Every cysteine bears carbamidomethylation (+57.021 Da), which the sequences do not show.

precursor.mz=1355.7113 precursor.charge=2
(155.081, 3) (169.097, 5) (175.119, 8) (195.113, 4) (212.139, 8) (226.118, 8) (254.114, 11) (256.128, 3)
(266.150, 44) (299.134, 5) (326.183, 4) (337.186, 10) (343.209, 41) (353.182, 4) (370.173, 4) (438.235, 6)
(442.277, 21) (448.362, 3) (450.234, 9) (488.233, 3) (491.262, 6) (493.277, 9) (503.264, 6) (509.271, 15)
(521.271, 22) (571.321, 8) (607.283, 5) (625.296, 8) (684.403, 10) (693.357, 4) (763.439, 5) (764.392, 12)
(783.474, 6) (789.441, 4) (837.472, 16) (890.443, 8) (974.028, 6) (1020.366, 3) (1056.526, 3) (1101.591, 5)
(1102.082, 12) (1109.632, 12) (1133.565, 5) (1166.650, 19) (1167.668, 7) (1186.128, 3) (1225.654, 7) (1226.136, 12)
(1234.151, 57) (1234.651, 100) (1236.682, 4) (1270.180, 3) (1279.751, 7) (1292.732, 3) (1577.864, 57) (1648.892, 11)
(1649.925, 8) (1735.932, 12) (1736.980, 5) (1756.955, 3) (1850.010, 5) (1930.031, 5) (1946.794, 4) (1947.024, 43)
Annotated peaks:
| m/z | ion |
|---|---|
| 155.081 | b2-H2O |
| 169.097 | internal AP |
| 175.119 | y1 |
| 195.113 | internal PP |
| 226.118 | b3-H2O |
| 256.128 | internal APS |
| 266.150 | internal APP |
| 299.134 | internal PNS |
| 326.183 | y3-NH3 |
| 337.186 | internal APPA |
| 343.209 | y3 |
| 353.182 | internal PAPS |
| 370.173 | internal SAPN |
| 438.235 | b5 |
| 442.277 | y4 |
| 450.234 | internal PPAPS |
| 491.262 | b6-H2O |
| 509.271 | b6 |
| 521.271 | internal PPAPSA |
| 571.321 | y5 |
| 684.403 | y6 |
| 693.357 | b8 |
| 764.392 | b9 |
| 783.474 | y7 |
| 789.441 | y15++ |
| 974.028 | y19++ |
| 1101.591 | y22++ |
| 1109.632 | y10 |
| 1133.565 | b13 |
| 1166.650 | y11 |
| 1234.151 | y25++ |
| 1234.651 | y25++ isotope |
| 1279.751 | y12 |
| 1577.864 | y15 |
| 1648.892 | y16 |
| 1735.932 | y17 |
| 1947.024 | y19 |
Suggested sequence: ATAPPAPSAPNSAPSNLGPQTVLEVPAR
Match probability: 99%
Modified residues: none; Molecular formula: C118H192N34O39; Monoisotopic mass: 2709.4086 Da; Explained intensity: 78%; Backbone bonds with an ion: 17 of 27; Observed mass: 2709.408 Da; Residues whose order the peaks leave open: A1-A3, P7-S8, P10-N11, P14-N16, P19-T21, P26-A27

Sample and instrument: Taxonomy: Homo sapiens. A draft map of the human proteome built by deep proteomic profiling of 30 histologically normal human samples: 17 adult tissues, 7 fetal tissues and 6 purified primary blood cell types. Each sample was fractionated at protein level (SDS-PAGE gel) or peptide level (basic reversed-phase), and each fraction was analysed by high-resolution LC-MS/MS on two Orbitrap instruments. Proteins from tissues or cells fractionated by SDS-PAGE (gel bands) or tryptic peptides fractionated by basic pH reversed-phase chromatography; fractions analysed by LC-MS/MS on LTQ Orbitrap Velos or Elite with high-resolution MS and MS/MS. Conditions of this sample: clinical group: histologically normal; time: adult; material: monocytes; extract: basic reversed-phase peptide fractionation; method: basic reversed-phase fractionation, LTQ Orbitrap Elite; fraction: 14. Proteins were subjected to digestion with trypsin. Ion dissociation was performed by HCD.